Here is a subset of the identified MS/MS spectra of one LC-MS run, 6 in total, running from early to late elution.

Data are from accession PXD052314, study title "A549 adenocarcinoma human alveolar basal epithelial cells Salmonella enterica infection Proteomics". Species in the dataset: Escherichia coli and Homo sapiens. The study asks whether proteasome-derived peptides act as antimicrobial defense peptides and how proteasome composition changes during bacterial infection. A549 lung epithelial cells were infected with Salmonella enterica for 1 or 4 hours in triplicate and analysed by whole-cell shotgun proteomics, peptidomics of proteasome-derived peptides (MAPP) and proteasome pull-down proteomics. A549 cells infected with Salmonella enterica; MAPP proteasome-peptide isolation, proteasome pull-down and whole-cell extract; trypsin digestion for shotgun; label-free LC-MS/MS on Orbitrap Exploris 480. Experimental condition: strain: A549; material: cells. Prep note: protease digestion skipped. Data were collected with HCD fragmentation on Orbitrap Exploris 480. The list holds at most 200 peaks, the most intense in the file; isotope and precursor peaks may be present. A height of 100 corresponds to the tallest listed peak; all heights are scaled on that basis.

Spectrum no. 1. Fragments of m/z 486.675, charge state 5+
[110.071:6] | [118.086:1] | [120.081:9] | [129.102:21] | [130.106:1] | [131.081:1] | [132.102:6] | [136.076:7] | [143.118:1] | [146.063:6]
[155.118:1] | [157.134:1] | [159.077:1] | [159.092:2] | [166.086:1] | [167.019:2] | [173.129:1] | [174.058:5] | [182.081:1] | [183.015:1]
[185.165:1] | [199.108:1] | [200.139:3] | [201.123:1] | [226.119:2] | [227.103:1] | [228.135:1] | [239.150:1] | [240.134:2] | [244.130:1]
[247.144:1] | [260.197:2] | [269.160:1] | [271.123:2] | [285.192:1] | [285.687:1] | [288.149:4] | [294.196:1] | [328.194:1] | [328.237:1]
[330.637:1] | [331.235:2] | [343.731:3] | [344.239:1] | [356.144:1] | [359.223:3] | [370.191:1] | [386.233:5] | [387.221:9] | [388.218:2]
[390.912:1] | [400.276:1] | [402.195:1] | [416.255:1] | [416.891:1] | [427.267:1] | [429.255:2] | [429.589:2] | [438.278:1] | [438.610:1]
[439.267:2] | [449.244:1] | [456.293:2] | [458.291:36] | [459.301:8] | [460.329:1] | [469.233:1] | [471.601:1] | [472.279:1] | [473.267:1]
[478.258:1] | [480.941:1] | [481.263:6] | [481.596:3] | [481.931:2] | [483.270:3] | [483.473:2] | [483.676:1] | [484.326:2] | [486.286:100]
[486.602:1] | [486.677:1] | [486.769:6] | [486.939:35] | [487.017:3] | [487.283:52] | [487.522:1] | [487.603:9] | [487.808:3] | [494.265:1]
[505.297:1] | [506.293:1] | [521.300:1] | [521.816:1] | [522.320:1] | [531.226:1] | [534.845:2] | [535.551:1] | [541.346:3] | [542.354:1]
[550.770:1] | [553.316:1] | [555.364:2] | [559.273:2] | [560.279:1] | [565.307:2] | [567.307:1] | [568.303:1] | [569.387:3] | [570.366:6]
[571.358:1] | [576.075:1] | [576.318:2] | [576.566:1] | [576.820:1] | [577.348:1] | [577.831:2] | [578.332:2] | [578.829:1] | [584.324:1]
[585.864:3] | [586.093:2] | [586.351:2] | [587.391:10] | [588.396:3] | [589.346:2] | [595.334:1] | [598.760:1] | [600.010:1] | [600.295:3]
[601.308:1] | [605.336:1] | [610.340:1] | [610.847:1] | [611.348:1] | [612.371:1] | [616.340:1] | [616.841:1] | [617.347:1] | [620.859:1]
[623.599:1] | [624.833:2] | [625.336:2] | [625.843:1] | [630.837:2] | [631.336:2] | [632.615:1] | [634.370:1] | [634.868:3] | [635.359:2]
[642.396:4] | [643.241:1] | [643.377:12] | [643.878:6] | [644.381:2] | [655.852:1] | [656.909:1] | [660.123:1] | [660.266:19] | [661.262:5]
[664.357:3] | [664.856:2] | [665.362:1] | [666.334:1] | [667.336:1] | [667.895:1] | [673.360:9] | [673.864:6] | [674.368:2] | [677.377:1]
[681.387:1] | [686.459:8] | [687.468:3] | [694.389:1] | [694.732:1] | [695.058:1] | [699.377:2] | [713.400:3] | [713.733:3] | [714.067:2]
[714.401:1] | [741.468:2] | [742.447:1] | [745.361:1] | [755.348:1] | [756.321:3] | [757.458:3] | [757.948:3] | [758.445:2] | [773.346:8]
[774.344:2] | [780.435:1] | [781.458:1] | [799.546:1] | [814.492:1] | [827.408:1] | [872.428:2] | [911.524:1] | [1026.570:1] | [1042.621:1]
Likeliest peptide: KYGGPYHIGGSPFKAKVTGPRLV, probability 90%
Theoretical neutral mass: 2428.3379 Da
From protein: Filamin-A (FLNA, P21333)
Measured neutral mass: 2428.339 Da
Fragment assignments: 120.081 is immonium F; 136.076 is immonium Y; 110.071 is immonium H; 642.396 is y6; 713.733 is y21+++ isotope; 483.270 is precursor-NH3^5; 541.346 is y5; 713.400 is y21+++; 757.458 is y15++; 483.473 is precursor-NH3^5 isotope; 741.468 is y7; 559.273 is b11++; 534.845 is y10++; 484.326 is y4; 714.067 is y21+++ 2nd isotope; 438.278 is y12+++; 486.677 is precursor^5; 694.389 is y20+++; 542.354 is y5 isotope; 656.909 is y12++; 402.195 is b7++; 666.334 is b6; 483.676 is precursor-NH3^5 2nd isotope; 714.401 is y21+++ 3rd isotope; 438.610 is y12+++ isotope; 505.297 is y15+++; 550.770 is b11-NH3++; 118.086 is y1

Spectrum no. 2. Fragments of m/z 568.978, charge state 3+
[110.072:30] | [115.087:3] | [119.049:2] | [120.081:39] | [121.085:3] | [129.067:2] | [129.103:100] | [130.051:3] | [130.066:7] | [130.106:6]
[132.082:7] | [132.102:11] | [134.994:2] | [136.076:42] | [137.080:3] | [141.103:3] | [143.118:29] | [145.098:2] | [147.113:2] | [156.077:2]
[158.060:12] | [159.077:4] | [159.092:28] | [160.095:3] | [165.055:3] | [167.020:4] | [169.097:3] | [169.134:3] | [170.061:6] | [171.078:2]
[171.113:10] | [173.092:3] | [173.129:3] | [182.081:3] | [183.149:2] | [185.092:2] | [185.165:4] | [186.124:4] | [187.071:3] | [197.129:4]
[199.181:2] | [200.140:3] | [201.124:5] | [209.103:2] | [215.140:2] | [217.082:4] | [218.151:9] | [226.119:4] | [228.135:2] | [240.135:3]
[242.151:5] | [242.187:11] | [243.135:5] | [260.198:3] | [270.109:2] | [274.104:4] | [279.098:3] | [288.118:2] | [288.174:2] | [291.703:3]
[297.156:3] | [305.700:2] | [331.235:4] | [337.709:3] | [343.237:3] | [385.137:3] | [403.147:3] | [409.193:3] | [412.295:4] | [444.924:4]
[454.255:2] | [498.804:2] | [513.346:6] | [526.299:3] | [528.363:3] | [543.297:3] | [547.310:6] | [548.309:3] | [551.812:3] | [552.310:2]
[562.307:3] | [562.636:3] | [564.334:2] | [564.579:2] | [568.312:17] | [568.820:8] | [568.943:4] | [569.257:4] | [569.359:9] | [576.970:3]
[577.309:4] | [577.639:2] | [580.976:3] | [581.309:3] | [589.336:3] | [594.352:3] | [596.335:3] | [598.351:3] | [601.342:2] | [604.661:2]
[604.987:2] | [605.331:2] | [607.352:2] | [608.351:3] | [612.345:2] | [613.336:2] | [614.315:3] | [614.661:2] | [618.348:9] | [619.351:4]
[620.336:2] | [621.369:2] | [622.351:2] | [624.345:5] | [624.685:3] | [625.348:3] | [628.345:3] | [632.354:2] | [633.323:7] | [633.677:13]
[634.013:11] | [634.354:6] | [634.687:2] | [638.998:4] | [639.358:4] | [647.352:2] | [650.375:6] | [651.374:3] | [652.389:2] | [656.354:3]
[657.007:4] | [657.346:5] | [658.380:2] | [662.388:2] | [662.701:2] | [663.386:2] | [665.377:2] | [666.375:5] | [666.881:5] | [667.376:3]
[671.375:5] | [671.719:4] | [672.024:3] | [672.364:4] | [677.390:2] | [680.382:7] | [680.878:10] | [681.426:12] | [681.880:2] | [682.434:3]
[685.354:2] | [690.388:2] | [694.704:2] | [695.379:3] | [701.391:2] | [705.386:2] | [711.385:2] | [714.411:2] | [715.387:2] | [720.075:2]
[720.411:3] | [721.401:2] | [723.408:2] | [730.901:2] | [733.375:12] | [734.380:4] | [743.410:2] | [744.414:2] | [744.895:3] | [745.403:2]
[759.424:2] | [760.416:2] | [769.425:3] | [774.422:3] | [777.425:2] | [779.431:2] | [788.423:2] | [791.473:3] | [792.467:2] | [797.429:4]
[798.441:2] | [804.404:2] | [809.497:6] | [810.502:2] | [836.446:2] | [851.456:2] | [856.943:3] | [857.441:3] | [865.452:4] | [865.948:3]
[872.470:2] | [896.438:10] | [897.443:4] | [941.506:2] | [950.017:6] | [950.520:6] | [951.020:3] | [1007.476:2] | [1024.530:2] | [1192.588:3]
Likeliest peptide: GLLKTPAQYDASELKA, probability 99%
Theoretical neutral mass: 1703.9094 Da
Measured neutral mass: 1703.912 Da
Fragment assignments: 136.076 is immonium Y; 143.118 is a2; 681.426 is b7; 733.375 is y7; 171.113 is b2; 896.438 is y8; 618.348 is y6; 218.151 is y2; 547.310 is y5; 513.346 is b5; 809.497 is b8; 201.124 is y2-NH3; 331.235 is y3; 274.104 is internal DAS; 412.295 is b4; 897.443 is y8 isotope; 734.380 is y7 isotope; 619.351 is y6 isotope; 137.080 is immonium Y isotope; 682.434 is b7 isotope; 403.147 is internal DASE; 200.140 is y2-H2O; 297.156 is internal PAQ; 1192.588 is y11; 791.473 is b8-H2O; 343.237 is internal LKT; 548.309 is y5 isotope; 810.502 is b8 isotope; 1007.476 is y9-NH3; 270.109 is internal ASE-H2O; 288.118 is internal ASE; 305.700 is b6++

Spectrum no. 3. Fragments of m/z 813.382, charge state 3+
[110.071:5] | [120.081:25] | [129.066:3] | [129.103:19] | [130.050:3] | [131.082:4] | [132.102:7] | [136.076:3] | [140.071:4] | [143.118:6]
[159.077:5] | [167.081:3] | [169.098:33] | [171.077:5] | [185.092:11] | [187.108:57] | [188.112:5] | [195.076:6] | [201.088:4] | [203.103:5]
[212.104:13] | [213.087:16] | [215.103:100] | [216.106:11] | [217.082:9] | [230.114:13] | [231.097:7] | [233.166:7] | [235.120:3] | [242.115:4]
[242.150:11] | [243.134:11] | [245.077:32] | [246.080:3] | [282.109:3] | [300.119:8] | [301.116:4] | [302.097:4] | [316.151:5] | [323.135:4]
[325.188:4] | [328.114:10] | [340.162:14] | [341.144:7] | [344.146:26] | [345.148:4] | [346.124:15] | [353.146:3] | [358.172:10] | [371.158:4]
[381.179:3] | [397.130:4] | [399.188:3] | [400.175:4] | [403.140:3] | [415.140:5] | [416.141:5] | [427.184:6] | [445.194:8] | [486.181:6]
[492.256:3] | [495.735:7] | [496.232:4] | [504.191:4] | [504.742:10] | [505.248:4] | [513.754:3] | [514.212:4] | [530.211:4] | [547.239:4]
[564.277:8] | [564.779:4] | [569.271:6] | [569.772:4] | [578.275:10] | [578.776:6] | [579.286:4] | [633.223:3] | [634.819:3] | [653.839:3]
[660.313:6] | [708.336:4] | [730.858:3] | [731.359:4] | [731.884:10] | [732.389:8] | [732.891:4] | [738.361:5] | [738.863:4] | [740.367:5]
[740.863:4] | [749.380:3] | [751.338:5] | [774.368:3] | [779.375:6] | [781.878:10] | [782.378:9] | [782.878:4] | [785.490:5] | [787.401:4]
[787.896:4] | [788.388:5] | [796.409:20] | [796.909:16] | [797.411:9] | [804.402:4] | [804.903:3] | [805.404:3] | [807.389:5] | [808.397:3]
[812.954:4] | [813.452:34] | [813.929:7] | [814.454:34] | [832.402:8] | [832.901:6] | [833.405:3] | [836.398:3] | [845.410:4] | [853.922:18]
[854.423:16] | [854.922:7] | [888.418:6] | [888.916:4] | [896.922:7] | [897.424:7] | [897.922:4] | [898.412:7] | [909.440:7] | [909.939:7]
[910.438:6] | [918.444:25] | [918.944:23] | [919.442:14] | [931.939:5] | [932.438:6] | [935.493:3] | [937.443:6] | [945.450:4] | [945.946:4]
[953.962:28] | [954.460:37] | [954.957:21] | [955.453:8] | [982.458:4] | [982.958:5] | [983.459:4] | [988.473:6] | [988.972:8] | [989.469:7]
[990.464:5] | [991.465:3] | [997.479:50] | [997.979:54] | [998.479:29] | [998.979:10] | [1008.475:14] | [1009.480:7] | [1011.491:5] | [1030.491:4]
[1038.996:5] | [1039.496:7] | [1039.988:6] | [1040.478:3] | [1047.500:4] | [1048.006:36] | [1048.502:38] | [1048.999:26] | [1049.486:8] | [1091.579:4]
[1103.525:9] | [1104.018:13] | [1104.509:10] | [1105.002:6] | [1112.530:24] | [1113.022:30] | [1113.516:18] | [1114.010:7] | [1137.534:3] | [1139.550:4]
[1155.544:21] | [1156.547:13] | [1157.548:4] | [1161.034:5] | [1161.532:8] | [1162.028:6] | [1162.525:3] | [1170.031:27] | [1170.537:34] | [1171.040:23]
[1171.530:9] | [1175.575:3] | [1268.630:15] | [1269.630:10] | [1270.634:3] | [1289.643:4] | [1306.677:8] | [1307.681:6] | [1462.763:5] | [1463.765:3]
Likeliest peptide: VDETSAEDEGVSQRKFLDGNEL, probability 99%
Theoretical neutral mass: 2437.1245 Da
From protein: Chloride intracellular channel protein 1 (CLIC1, O00299)
Measured neutral mass: 2437.124 Da
Fragment assignments: 215.103 is b2; 187.108 is a2; 997.979 is y18++ isotope; 997.479 is y18++; 1048.502 is y19++ isotope; 954.460 is y17++ isotope; 1048.006 is y19++; 1170.537 is y21++ isotope; 245.077 is internal DE; 1113.022 is y20++ isotope; 998.479 is y18++ 2nd isotope; 953.962 is y17++; 1170.031 is y21++; 1048.999 is y19++ 2nd isotope; 344.146 is b3; 120.081 is immonium F; 918.444 is y16++; 1112.530 is y20++; 1171.040 is y21++ 2nd isotope; 918.944 is y16++ isotope; 954.957 is y17++ 2nd isotope; 796.409 is y14++; 1113.516 is y20++ 2nd isotope; 853.922 is y15++; 854.423 is y15++ isotope; 213.087 is internal ET-H2O; 796.909 is y14++ isotope; 346.124 is internal DET; 919.442 is y16++ 2nd isotope; 1104.018 is y20-H2O++ isotope; 243.134 is y2-H2O; 216.106 is b2 isotope; 328.114 is internal DET-H2O; 731.884 is y13++; 998.979 is y18++ 3rd isotope; 217.082 is internal DE-CO; 1103.525 is y20-H2O++; 797.411 is y14++ 2nd isotope; 1161.532 is y21-NH3++; 445.194 is b4; 955.453 is y17++ 3rd isotope; 1306.677 is y11; 988.972 is y18-H2O++ isotope; 732.389 is y13++ isotope; 909.939 is y16-H2O++ isotope; 1114.010 is y20++ 3rd isotope; 854.922 is y15++ 2nd isotope; 989.469 is y18-H2O++ 2nd isotope; 231.097 is internal ET; 909.440 is y16-H2O++; 1039.496 is y19-NH3++; 132.102 is y1; 1162.028 is y21-NH3++ isotope; 427.184 is b4-H2O; 1307.681 is y11 isotope; 988.473 is y18-H2O++; 1039.988 is y19-NH3++ isotope; 937.443 is b17-H2O++; 910.438 is y16-H2O++ 2nd isotope; 807.389 is y7; 416.141 is internal DGNE; 188.112 is a2 isotope; 203.103 is internal ET-CO; 159.077 is internal SA; 1161.034 is y21-H2O++; 1038.996 is y19-H2O++; 316.151 is a3; 1462.763 is y13; 787.401 is y14-H2O++; 945.450 is y17-NH3++; 547.239 is y5; 301.116 is internal GNE; 514.212 is b5-H2O; 345.148 is b3 isotope; 945.946 is y17-NH3++ isotope; 845.410 is y15-NH3++; 131.082 is internal SA-CO; 1289.643 is y11-NH3; 530.211 is y5-NH3; 732.891 is y13++ 2nd isotope; 302.097 is internal DEG; 201.088 is internal AE; 1091.579 is y9; 1463.765 is y13 isotope; 1162.525 is y21-NH3++ 2nd isotope; 246.080 is internal DE isotope; 808.397 is y7 isotope; 653.839 is y11++; 935.493 is y8

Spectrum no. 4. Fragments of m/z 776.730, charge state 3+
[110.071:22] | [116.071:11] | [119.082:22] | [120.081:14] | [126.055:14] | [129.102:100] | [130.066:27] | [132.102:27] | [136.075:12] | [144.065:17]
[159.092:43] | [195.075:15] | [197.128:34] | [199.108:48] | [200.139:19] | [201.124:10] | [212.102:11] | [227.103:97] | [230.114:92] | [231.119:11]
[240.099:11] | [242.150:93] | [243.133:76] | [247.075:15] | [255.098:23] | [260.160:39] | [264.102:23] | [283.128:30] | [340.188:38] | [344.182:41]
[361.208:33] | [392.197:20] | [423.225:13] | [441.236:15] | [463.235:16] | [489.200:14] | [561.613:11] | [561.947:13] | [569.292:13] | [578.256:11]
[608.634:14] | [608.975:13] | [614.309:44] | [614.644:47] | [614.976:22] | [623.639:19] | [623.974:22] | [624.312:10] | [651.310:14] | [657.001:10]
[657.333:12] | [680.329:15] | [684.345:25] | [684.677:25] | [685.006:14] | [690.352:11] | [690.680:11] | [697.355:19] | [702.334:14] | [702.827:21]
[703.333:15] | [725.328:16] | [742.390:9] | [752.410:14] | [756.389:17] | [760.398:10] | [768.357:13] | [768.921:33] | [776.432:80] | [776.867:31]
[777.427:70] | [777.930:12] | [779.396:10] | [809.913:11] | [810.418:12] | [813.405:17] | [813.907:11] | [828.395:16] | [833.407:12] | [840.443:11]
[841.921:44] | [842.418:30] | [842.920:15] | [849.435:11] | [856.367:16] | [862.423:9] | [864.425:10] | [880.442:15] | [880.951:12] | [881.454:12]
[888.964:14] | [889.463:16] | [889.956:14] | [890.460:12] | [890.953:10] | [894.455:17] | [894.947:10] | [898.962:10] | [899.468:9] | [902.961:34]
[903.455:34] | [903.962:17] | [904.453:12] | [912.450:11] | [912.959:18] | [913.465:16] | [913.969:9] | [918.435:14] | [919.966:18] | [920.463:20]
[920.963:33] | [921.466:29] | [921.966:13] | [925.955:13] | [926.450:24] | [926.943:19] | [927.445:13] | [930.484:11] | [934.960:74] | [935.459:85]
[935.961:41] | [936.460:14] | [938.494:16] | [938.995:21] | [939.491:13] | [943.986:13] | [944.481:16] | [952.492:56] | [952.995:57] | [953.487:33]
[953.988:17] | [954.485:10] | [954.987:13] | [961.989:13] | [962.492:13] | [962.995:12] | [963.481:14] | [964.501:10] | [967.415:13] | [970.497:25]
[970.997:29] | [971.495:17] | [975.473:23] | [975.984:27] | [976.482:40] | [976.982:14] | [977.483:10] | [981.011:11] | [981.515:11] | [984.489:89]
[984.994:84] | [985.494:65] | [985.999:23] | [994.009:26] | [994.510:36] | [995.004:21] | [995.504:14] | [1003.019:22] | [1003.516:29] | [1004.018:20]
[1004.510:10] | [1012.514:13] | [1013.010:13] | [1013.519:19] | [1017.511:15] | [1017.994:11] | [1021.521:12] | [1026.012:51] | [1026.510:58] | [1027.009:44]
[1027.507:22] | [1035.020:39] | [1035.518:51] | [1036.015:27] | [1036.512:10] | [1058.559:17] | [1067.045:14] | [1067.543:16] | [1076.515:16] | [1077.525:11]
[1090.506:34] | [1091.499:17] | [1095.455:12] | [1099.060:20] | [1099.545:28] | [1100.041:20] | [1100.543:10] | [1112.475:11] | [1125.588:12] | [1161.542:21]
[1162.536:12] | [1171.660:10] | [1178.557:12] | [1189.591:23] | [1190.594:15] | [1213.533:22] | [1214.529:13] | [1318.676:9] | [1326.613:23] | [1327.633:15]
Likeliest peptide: [Acetyl]-TEQM[Oxidation]TLRGTLKGHNGWVTQI, probability 99%
Theoretical neutral mass: 2327.1692 Da
From protein: Small ribosomal subunit protein RACK1 (RACK1, P63244)
Measured neutral mass: 2327.168 Da
Fragment assignments: 242.150 is y2-H2O; 984.489 is b17++; 935.459 is b16++ isotope; 984.994 is b17++ isotope; 243.133 is y2-NH3; 934.960 is b16++; 985.494 is b17++ 2nd isotope; 1026.510 is b18-H2O++ isotope; 1035.518 is b18++ isotope; 1026.012 is b18-H2O++; 1027.009 is b18-H2O++ 2nd isotope; 841.921 is b15++; 159.092 is immonium W; 344.182 is y3-NH3; 935.961 is b16++ 2nd isotope; 1035.020 is b18++; 260.160 is y2; 361.208 is y3; 842.418 is b15++ isotope; 132.102 is y1; 1036.015 is b18++ 2nd isotope; 926.450 is b16-NH3++; 975.473 is b8; 1189.591 is b10; 985.999 is b17++ 3rd isotope; 255.098 is b2-H2O; 1027.507 is b18-H2O++ 3rd isotope; 110.071 is immonium H; 1099.060 is b19++; 697.355 is y13-NH3++; 756.389 is b13++; 144.065 is b1; 813.405 is b14++; 1076.515 is b9; 842.920 is b15++ 2nd isotope; 1190.594 is b10 isotope; 936.460 is b16++ 3rd isotope; 918.435 is b7; 1012.514 is b9-CH4SO; 925.955 is b16-H2O++; 1125.588 is b10-CH4SO; 833.407 is b15-NH3++; 116.071 is a1; 813.907 is b14++ isotope; 1077.525 is b9 isotope; 1036.512 is b18++ 3rd isotope; 964.501 is y17++
Looks chimeric with: PELTQQMFDAKNM, 2+, precursor 776.86. Ions: 227.103 is b2; 264.102 is y2; 340.188 is b3; 392.197 is y3; 441.236 is b4; 463.235 is y4; 569.292 is b5; 725.328 is y6; 828.395 is b7; 856.367 is y7; 1213.533 is y10; 1326.613 is y11

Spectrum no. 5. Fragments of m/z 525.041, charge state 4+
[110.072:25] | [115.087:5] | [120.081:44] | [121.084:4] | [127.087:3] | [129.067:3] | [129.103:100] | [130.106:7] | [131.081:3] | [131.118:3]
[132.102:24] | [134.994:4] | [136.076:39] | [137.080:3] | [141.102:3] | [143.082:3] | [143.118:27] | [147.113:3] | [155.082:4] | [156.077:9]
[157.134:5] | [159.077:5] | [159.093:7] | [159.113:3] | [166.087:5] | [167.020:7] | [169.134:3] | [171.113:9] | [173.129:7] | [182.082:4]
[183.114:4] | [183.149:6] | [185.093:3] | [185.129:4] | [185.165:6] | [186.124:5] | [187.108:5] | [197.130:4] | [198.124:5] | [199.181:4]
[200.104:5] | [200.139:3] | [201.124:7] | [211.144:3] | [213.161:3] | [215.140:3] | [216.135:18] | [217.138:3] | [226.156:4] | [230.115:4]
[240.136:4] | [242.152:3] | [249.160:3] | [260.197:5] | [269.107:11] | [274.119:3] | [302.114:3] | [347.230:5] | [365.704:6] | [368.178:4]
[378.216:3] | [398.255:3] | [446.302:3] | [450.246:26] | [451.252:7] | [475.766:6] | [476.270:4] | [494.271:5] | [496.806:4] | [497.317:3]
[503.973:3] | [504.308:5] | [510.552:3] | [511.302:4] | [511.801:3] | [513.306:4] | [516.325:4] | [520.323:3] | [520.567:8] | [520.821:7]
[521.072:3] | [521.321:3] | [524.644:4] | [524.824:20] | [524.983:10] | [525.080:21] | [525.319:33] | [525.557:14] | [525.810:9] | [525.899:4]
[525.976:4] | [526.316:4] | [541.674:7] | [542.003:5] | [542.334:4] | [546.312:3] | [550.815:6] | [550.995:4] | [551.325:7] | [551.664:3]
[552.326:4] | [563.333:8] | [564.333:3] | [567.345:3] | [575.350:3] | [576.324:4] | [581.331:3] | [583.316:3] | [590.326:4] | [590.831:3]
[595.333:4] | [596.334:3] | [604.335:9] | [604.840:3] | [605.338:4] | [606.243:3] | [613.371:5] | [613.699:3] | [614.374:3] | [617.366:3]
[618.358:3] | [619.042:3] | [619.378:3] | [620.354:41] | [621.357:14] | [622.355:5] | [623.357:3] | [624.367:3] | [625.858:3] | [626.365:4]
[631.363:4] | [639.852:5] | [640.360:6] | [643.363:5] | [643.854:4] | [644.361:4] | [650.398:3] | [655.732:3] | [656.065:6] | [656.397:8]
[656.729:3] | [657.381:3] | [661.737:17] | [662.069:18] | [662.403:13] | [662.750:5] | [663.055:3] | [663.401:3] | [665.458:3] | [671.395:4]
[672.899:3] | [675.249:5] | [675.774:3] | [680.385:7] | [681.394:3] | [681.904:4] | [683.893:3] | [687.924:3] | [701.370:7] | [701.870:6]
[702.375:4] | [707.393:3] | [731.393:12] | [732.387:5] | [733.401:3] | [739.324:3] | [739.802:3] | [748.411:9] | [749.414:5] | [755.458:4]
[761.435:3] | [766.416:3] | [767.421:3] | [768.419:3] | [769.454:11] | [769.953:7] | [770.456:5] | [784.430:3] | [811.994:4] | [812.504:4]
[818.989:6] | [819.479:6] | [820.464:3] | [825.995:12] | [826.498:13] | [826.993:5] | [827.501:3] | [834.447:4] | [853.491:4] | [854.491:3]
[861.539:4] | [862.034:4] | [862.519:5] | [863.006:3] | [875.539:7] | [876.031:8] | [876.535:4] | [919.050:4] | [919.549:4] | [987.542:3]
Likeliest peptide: MHVNGKVALVTGAAQGIGRAF, probability 99%
Theoretical neutral mass: 2096.1313 Da
From protein: 15-hydroxyprostaglandin dehydrogenase [NAD(+)] (HPGD, P15428)
Measured neutral mass: 2096.135 Da
Fragment assignments: 120.081 is immonium F; 620.354 is y6; 450.246 is y4; 110.072 is immonium H; 621.357 is y6 isotope; 269.107 is b2; 604.335 is b12++; 748.411 is y7; 563.333 is y5; 451.252 is y4 isotope; 475.766 is b9++; 639.852 is b13++; 200.104 is internal GAA; 622.355 is y6 2nd isotope; 749.414 is y7 isotope; 166.087 is y1; 368.178 is b3; 476.270 is b9++ isotope; 230.115 is internal TGA; 121.084 is immonium F isotope; 595.333 is b12-H2O++; 605.338 is b12++ 2nd isotope; 604.840 is b12++ isotope; 623.357 is y6 3rd isotope; 707.393 is y15-NH3++; 564.333 is y5 isotope

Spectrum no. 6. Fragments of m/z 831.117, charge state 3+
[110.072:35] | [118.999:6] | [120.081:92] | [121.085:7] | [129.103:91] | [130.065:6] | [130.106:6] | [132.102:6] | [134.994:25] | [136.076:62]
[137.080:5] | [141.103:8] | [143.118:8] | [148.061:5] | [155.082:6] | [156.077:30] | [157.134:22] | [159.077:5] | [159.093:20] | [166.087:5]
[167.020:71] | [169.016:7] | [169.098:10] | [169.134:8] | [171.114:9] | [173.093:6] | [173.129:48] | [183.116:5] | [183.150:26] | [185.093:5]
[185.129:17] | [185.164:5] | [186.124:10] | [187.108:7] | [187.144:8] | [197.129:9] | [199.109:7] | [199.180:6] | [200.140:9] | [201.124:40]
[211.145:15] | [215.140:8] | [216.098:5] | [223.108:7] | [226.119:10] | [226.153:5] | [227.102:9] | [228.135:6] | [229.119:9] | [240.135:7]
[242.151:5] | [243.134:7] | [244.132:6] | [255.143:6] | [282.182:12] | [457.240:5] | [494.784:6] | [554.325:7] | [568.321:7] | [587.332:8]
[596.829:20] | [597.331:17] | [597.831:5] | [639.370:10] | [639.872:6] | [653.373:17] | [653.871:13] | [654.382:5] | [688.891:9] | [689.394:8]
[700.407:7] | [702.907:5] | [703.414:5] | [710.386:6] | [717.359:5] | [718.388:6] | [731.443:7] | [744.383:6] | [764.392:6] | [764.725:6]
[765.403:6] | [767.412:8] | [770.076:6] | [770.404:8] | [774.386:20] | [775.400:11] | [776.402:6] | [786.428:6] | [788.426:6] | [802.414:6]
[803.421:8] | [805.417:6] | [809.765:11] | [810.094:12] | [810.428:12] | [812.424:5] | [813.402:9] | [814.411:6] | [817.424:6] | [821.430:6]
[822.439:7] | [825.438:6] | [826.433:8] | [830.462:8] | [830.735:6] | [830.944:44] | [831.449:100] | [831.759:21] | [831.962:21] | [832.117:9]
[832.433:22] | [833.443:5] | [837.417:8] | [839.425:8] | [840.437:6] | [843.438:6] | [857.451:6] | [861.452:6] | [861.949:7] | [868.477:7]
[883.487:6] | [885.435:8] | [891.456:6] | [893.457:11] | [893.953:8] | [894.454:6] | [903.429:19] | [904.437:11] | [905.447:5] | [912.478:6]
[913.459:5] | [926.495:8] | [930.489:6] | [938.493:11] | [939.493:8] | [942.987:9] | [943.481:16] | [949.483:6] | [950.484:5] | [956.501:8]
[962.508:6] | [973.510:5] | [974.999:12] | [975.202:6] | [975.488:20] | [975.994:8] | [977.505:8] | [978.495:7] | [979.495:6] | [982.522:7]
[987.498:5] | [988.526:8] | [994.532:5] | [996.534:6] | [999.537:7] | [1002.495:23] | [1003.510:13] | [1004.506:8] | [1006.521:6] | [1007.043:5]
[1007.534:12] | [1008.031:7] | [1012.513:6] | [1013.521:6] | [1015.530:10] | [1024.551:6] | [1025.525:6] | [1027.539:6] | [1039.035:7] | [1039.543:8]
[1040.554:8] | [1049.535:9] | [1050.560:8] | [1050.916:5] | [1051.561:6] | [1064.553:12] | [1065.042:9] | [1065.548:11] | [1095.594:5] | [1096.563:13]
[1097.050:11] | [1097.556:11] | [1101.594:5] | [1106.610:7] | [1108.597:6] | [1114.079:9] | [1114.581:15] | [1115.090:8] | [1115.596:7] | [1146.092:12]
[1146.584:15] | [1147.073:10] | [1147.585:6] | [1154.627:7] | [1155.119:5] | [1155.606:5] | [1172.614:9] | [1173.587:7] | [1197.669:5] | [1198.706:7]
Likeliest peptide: LAPLAKVIHDNFGIVEGLM[Oxidation]TTVH, probability 90%
Theoretical neutral mass: 2490.3305 Da
From protein: Glyceraldehyde-3-phosphate dehydrogenase (GAPDH, P04406)
Measured neutral mass: 2490.329 Da
Fragment assignments: 120.081 is immonium F; 110.072 is immonium H; 156.077 is y1; 1002.495 is y9; 157.134 is a2; 774.386 is y7; 903.429 is y8; 185.129 is b2; 282.182 is b3; 938.493 is y9-CH4SO; 904.437 is y8 isotope; 688.891 is b13++; 689.394 is b13++ isotope; 839.425 is y8-CH4SO; 939.493 is y9-CH4SO isotope; 121.085 is immonium F isotope; 1013.521 is y18++; 825.438 is precursor-NH3+++; 710.386 is y7-CH4SO; 1108.597 is y11-CH4SO; 255.143 is y2; 949.483 is y17++; 717.359 is y6; 457.240 is y4; 905.447 is y8 2nd isotope